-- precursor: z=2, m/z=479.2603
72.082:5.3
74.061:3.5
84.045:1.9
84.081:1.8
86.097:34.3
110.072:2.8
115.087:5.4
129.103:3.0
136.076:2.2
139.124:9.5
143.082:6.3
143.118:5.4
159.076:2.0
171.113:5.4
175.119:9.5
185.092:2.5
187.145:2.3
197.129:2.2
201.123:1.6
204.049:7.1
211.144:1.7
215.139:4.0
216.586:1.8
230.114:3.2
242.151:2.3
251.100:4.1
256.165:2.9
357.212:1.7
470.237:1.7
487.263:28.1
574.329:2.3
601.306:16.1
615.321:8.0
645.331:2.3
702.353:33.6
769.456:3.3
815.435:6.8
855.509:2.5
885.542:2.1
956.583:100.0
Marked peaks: 86.097 is Imm-L/I, 702.353 is y6, 487.263 is y4, 601.306 is y5, 175.119 is y1, 815.435 is y7, 143.082 is b2, 115.087 is a2, 215.139 is internal-IT, 74.061 is Imm-T, 256.165 is b3, 185.092 is internal-PS, 187.145 is internal-IT-CO, 197.129 is internal-IT-H2O, 84.045 is Imm-Q-NH3, 470.237 is y4-NH3, 357.212 is b4
Matches: {"AAITNPSQR": 0.99}
Modified residues: none | Elemental formula: C39H68N14O14 | Theoretical neutral mass: 956.5039 Da | Error: +2.2 ppm | Intensity explained: 48% | Bonds covered: 5 of 8 | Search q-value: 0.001 | Source protein: Unconventional myosin-Id (MYO1D, O94832) | Stretches of unproven order: P6-Q8

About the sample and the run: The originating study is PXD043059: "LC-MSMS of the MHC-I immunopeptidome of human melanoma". Source organism: Homo sapiens. Conditions of this sample: extract: MHC class I immunoprecipitated peptides. The peptides were not produced by a protease digestion step. Spectra from orbitrap.